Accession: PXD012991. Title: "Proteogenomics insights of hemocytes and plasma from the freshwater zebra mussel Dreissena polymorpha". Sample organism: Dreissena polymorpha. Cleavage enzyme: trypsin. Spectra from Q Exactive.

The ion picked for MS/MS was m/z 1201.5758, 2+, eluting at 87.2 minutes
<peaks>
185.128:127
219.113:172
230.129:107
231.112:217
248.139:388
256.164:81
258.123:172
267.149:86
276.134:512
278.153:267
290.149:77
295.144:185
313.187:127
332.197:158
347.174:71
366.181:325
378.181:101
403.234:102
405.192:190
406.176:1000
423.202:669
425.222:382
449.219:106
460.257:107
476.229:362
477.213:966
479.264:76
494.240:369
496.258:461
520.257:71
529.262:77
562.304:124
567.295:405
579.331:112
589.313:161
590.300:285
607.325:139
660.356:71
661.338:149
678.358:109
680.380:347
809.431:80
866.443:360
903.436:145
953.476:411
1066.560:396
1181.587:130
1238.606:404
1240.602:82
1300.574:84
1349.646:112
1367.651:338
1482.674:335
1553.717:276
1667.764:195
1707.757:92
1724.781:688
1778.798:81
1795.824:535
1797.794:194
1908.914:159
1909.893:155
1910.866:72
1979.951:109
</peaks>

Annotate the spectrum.
y2	278.153
y3	425.222
y4	496.258
y5	567.295
y6	680.380
y8	866.443
y9	953.476
y10	1066.560
y11	1181.587
y12	1238.606
y13	1367.651
y14	1482.674
y15	1553.717
y16	1667.764
y17	1724.781
y18	1795.824
y19	1908.914
y20	1979.951
b2	276.134
b3	423.202
b4	494.240
b5	607.325
b6	678.358
y13-H2O	1349.646
y17-NH3	1707.757
y18-NH3	1778.798
b2-H2O	258.123
b3-H2O	405.192
b3-NH3	406.176
b4-H2O	476.229
b4-NH3	477.213
b5-H2O	589.313
b5-NH3	590.300
b6-H2O	660.356
b6-NH3	661.338
b9-NH3	903.436
a2	248.139
a5	579.331
int. AL	185.128
int. FA	219.113
int. ALA	256.164
int. FF-CO	267.149
int. AAF	290.149
int. FF	295.144
int. ALAG	313.187
int. FAL	332.197
int. FFA	366.181
int. FALA	403.234
int. FFAL	479.264

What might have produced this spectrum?
#1 QFFALAGNADEGDLSGELAAFMK (99%)

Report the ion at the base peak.
Ion: b3-NH3. m/z: 406.176. Corresponds to the first 3 residues (QFF), charge 1+ after loss of ammonia.

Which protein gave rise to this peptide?
Uncharacterized protein (DPMN_118369, A0A9D4JLL8), residues 106 to 128.

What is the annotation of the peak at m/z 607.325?
m/z 607.325 represents b5, namely the first 5 residues (QFFAL), charge 1+.